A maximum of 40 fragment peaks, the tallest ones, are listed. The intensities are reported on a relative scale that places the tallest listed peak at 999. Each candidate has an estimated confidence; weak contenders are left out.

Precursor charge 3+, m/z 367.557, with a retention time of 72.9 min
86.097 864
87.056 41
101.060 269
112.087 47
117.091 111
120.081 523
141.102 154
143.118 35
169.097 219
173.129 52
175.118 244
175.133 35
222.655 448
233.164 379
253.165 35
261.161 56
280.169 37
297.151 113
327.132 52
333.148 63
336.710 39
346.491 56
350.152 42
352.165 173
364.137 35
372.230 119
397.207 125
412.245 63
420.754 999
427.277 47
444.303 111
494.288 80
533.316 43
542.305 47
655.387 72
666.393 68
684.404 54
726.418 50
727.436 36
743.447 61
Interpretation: IFPAIDIRR (very high, 99%)
Modified residues: none | Formula: C51H85N15O12 | Calculated mass: 1099.6502 Da | Explained intensity: 80% | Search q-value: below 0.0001 | Protein match: Transcription termination factor Rho (rho, A0ABM5M231) | Position in protein: 353-361
Peaks accounted for:
* 86.097 = Imm-L/I
* 112.087 = Imm-R-NH3
* 120.081 = Imm-F
* 141.102 = PA-CO internal
* 169.097 = PA internal
* 175.118 = y1
* 222.655 = y3(2+)
* 233.164 = a2
* 261.161 = b2
* 280.169 = y4(2+)
* 336.710 = y5(2+)
* 372.230 = y6(2+)
* 397.207 = PAID internal
* 412.245 = y7-NH3(2+)
* 420.754 = y7(2+)
* 427.277 = y3-NH3
* 444.303 = y3
* 494.288 = y8(2+)
* 542.305 = y4-NH3
* 655.387 = y5-NH3
* 666.393 = PAIDIR internal
* 726.418 = y6-NH3
* 743.447 = y6

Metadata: Species of origin: Bacillus atrophaeus ATCC 9372. The sample: strain: ATCC 9372; material: spores; extract: SDS-PAGE single band, trypsin digest. The protease here was trypsin. MS instrument: Q Exactive HF.